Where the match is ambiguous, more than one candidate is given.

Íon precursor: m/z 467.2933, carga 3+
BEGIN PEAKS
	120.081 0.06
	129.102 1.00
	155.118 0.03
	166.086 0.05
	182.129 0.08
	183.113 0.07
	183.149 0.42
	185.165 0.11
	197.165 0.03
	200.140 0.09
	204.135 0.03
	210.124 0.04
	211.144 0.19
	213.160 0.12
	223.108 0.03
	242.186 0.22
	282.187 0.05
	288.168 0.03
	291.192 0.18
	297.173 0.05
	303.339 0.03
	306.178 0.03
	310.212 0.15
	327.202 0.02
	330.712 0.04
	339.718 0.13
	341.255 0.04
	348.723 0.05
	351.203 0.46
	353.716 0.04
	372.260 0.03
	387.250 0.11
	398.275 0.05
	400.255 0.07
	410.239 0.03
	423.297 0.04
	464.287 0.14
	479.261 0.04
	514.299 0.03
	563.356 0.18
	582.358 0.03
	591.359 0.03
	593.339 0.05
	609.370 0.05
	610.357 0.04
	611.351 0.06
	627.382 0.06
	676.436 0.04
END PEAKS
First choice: QVKASLPIVIKGF
Est. probability: 99%
Theoretical neutral mass: 1398.8599 Da
Explained intensity: 36%
Cleavages seen: 8 of 12
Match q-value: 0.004
Precursor neutral mass: 1398.858 Da
Stretches of unproven order: Q1-S5
Ion assignments:
y(1) 166.086
y(2) 223.108
y(3) 351.203
y(4) 464.287
y(5) 563.356
y(6) 676.436
y(7)²⁺ 387.250
b(5) 514.299
b(6) 627.382
b(2)-H2O 210.124
b(4)-NH3 410.239
b(6)-H2O 609.370
b(6)-NH3 610.357
b(7)-H2O²⁺ 353.716
a(2) 200.140
internal PIV 310.212
internal VIK 341.255
internal VIKG 398.275
internal KASL 400.255
internal LPIV 423.297
immonium F 120.081

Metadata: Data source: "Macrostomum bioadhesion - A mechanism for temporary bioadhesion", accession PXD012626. Origin (species): Macrostomum lignano. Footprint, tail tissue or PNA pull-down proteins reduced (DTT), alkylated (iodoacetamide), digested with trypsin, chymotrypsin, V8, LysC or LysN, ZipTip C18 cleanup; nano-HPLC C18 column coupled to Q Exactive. The protease here was chymotrypsin. Instrument used: Q Exactive. Fragmentation used: HCD.